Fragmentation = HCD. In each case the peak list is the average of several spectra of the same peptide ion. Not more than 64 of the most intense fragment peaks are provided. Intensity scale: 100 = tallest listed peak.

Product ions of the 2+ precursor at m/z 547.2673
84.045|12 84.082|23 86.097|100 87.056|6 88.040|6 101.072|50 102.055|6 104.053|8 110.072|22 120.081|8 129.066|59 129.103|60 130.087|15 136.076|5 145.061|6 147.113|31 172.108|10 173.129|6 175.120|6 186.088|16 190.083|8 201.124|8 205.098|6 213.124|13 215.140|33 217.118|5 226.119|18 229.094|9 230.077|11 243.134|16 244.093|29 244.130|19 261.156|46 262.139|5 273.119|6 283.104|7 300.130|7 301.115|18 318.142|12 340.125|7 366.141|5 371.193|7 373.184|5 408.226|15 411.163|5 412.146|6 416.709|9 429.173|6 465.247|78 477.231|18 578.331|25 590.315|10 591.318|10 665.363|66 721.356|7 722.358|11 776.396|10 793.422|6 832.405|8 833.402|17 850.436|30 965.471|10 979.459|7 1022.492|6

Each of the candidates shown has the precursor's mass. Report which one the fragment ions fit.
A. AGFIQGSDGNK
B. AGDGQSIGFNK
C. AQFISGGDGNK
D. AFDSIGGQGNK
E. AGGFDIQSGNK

Select B (AGDGQSIGFNK).

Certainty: 99%
Matched peaks:
ion	m/z
imm(Q-NH3)	84.045
imm(K-NH3)	84.082
imm(L/I)	86.097
imm(N)	87.056
imm(D)	88.040
a2	101.072
imm(F)	120.081
b2	129.066
y1-H2O	129.103
y1-NH3	130.087
y1	147.113
internal-SI-CO	173.129
internal-GQ	186.088
internal-SI	201.124
internal-GF	205.098
internal-GDG	230.077
b3	244.093
y2-NH3	244.130
y2	261.156
a4	273.119
b4-H2O	283.104
b4	301.115
y3	408.226
b5-H2O	411.163
b5-NH3	412.146
b5	429.173
y4	465.247
y5	578.331
y6	665.363
y7-NH3	776.396
y7	793.422
y8	850.436
y9	965.471
y10	1022.492